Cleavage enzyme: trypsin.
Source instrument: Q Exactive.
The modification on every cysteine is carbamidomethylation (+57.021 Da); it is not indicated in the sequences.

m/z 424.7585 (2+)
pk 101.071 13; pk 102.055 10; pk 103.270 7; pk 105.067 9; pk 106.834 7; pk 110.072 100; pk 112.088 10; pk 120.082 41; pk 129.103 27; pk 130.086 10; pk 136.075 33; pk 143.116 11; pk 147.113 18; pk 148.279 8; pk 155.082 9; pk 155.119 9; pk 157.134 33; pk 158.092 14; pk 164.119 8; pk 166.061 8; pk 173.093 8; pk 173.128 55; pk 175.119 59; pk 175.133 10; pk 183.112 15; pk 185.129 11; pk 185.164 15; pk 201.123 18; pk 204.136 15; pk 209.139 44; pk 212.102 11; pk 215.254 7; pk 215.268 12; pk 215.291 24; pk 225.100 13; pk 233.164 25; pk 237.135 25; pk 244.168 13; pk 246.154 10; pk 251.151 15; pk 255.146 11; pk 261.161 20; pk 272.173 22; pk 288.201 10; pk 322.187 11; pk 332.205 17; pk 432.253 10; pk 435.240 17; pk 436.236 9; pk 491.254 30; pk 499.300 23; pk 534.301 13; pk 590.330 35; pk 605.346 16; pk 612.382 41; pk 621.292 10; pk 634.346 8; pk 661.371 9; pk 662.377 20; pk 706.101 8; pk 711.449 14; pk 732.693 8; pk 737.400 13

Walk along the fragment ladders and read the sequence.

Precursor at m/z 424.7585 and 2+, hence neutral mass 847.502 Da.

Here is the y series, read from the C-terminus and starting from water plus a proton (19.018):
y1 175.119: +156.101 = R
y2 288.201: +113.082 = L/I
y4 499.300: +211.099 = a gap consistent with N + P
y5 612.382: +113.082 = L/I
y6 711.449: +99.067 = V
What is left from the last y ion to MH+: 137.06 = H

What the steps support is HVL[211.099]LR; they leave the rest open. Mass does not tell L from I, so L stands for either.

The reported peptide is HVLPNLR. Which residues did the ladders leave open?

Gap 211.099 -> PN (211.096)
Total: 847.503 Da calculated, 847.502 Da from the precursor.

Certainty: confident, 98%
Peak identities: y1 +R 175.119, y2 +L 288.201, y4 +PN 499.300, y5 +L 612.382, y6 +V 711.449, b2 +HV 237.135, y1-NH3 158.092, b3-H2O 332.205, a2 209.139, Imm-H 110.072, Imm-R-NH3 112.088